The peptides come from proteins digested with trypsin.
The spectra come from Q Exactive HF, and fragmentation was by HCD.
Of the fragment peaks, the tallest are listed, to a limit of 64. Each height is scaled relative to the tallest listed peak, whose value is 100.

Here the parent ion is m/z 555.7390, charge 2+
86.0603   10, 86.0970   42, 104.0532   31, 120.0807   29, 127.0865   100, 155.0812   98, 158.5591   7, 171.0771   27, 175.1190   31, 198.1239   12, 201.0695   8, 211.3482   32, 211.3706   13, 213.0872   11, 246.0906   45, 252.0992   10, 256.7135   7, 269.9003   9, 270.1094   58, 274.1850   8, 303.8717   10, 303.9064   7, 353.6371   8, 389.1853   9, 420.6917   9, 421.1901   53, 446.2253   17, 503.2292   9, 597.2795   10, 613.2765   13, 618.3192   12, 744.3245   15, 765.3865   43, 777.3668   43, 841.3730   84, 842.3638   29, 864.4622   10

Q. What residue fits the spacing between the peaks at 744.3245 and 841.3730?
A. A difference of 97.0485 is observed; it matches proline (P), residue mass 97.0528.

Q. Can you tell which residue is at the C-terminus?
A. Arginine, written R.

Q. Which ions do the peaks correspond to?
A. y1 at 175.1190, y4 at 613.2765, y5 at 744.3245, y6 at 841.3730, y6^2 at 421.1901, b2 at 155.0812, b3 at 270.1094, b3-18 at 252.0992, a2 at 127.0865, int(PD) at 213.0872, imm M at 104.0532

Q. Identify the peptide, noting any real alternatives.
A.
#1 GPDPMQYM[+15.9949]R [fairly confident, 90%]
#2 GPDPM[+15.9949]QYMR [doubtful, 10%]
The doubt is over which residue is modified.